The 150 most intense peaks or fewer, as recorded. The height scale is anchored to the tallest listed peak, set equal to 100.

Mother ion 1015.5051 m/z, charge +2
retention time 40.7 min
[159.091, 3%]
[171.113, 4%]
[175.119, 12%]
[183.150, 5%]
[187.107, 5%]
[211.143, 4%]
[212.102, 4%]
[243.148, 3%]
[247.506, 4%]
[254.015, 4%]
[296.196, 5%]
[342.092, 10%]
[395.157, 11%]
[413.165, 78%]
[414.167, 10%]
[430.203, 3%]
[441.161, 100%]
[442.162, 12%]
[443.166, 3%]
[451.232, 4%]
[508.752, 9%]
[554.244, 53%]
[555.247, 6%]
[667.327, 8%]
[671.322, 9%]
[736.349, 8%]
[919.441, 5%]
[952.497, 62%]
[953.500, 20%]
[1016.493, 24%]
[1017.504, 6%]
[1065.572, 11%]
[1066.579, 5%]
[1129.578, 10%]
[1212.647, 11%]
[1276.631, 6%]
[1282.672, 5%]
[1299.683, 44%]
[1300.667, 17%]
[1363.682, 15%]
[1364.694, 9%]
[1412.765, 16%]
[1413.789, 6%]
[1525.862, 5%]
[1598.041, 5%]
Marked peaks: 175.119 y1, 183.150 int LP-CO, 211.143 int LP, 342.092 b3, 413.165 a4, 414.167 a4 isotope, 441.161 b4, 442.162 b4 isotope, 443.166 b4 2nd isotope, 451.232 y3, 508.752 y8²⁺, 554.244 b5, 555.247 b5 isotope, 667.327 b6, 671.322 y5-CH4SO, 736.349 b7-H2O, 919.441 y7, 952.497 y8-CH4SO, 953.500 y8-CH4SO isotope, 1129.578 y9, 1212.647 y10-CH4SO, 1299.683 y11-CH4SO, 1363.682 y11, 1364.694 y11 isotope, 1412.765 y12-CH4SO
Rank 1: (pyro)-QDDVLISFLPLAHM(ox)FER
Probability: 99%
Other possibilities: n/a
Elemental formula: C93H140N22O27S
Calculated monoisotopic mass: 2028.9979 Da
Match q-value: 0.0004
Protein: Long-chain-fatty-acid--CoA ligase 6 (Acsl6, Q91WC3)
Measured neutral mass: 2028.996 Da

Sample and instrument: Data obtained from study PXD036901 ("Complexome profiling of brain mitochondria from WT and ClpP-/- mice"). The sample analysed here came from Mus musculus. Digested with trypsin. Spectra from Q Exactive, fragmentation method HCD.